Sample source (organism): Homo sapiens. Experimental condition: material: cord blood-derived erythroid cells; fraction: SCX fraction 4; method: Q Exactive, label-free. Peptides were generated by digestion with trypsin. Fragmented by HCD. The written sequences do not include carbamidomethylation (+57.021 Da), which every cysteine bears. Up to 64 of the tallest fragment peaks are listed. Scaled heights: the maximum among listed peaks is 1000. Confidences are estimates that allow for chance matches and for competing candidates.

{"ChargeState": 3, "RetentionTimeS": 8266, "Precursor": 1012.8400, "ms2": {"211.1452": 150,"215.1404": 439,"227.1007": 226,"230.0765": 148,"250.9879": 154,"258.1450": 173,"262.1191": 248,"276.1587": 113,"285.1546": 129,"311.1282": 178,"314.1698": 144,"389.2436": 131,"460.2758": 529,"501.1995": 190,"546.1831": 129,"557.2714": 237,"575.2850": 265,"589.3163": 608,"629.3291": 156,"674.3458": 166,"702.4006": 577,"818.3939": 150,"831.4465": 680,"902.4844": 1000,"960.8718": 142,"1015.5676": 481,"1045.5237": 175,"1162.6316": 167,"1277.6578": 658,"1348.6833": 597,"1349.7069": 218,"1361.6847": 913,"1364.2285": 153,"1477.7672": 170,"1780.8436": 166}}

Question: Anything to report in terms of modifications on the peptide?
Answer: No modifications to list.

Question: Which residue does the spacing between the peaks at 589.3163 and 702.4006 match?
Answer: The match is leucine or isoleucine (L/I): gap 113.0843, residue mass 113.0841.

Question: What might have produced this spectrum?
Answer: {"ELFNAVSGLNITADNEADFLAEIEALEK": "99%"}

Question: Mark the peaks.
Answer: 215.1404: a2, 230.0765: internal-DN, 258.1450: y2-18, 262.1191: internal-FN, 276.1587: y2, 285.1546: internal-NAV, 314.1698: internal-LAE, 389.2436: y3, 460.2758: y4, 557.2714: b5-18, 575.2850: b5, 589.3163: y5, 674.3458: b6, 702.4006: y6, 818.3939: b8, 831.4465: y7, 902.4844: y8, 1015.5676: y9, 1045.5237: b10, 1162.6316: y10, 1277.6578: y11, 1348.6833: y12, 1477.7672: y13

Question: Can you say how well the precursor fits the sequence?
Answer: Calc. m/z 1012.8398, error +0.2 ppm.